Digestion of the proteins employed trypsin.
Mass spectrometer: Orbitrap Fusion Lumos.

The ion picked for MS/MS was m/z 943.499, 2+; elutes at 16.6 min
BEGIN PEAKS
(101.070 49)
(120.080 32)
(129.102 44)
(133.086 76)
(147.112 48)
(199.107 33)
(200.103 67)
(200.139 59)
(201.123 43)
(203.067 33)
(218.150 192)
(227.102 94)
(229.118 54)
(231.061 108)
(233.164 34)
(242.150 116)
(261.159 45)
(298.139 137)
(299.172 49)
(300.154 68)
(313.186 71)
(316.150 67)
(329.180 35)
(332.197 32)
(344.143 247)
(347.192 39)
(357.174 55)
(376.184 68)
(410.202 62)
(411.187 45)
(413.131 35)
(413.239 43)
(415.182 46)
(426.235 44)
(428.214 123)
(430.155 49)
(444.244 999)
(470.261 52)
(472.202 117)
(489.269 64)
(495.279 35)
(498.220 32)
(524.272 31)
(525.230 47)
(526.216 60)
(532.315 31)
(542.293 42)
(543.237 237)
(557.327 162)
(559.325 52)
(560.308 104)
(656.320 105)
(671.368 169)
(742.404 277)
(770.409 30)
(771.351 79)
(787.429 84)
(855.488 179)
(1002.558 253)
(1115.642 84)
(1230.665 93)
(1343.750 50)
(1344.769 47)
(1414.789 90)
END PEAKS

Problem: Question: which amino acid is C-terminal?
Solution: Lysine, written K.

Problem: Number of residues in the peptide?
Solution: Number of residues: 17.

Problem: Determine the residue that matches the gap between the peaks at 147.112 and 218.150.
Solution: The distance between the peaks is 71.038, which fits the residue mass of alanine (A), 71.037.

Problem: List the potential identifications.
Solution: DDIQALDIFLANLPEAK (firm, 99%)

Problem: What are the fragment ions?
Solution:
y1 147.112
y2 218.150
y3 347.192
y4 444.244
y5 557.327
y6 671.368
y7 742.404
y8 855.488
y9 1002.558
y10 1115.642
y11 1230.665
y12 1343.750
y13 1414.789
b2 231.061
b3 344.143
b4 472.202
b5 543.237
b6 656.320
b7 771.351
y1-18 129.102
y2-18 200.139
y2-17 201.123
y3-18 329.180
y4-18 426.235
b5-18 525.230
b5-17 526.216
a2 203.067
a3 316.150
PE-28 internal 199.107
QA internal 200.103
PE internal 227.102
DI internal 229.118
IF-28 internal 233.164
IQ internal 242.150
IF internal 261.159
PEA internal 298.139
LAN internal 299.172
ALD internal 300.154
IQA internal 313.186
FLA internal 332.197
DIQ internal 357.174
DIF internal 376.184
ALDI internal 413.239
DIQA internal 428.214
LDIF internal 489.269
imm(Q) 101.070
imm(F) 120.080

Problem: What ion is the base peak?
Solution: The ion y4 accounts for m/z 444.244: the last 4 residues (PEAK), charge 1+.

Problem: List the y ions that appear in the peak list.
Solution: y1, y2, y3, y4, y5, y6, y7, y8, y9, y10, y11, y12 and y13.